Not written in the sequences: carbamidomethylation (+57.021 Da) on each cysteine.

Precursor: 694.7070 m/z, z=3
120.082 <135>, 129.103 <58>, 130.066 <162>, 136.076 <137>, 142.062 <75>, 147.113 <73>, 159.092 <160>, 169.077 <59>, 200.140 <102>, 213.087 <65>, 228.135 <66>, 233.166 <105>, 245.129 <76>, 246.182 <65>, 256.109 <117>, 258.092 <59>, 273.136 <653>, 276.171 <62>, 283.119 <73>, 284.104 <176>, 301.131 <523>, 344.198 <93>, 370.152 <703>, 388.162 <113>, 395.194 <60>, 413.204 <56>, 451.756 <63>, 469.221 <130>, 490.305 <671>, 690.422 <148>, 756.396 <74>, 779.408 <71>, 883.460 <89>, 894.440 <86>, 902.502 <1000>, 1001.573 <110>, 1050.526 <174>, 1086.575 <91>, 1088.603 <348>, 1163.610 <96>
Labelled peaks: 147.113 -> y1 | 1086.575 -> y10 | 276.171 -> b2 | 883.460 -> b7 | 129.103 -> y1-H2O | 200.140 -> y2-H2O | 120.082 -> immonium F | 136.076 -> immonium Y
Candidate: KFE[Methyl]TLSYLPDLSDVELAK [25%]; else something unlisted [75%]
Observed mass: 2081.099 Da

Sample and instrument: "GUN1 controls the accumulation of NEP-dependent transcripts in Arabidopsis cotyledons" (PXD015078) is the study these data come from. Derived from Arabidopsis thaliana. Sample details: strain: Col-0; genotype: wild type; material: seedlings (cotyledons); treatment: none (no lincomycin); time: 6 days after sowing; extract: soluble protein fraction. The peptides result from digestion with trypsin. These spectra were measured on Q Exactive.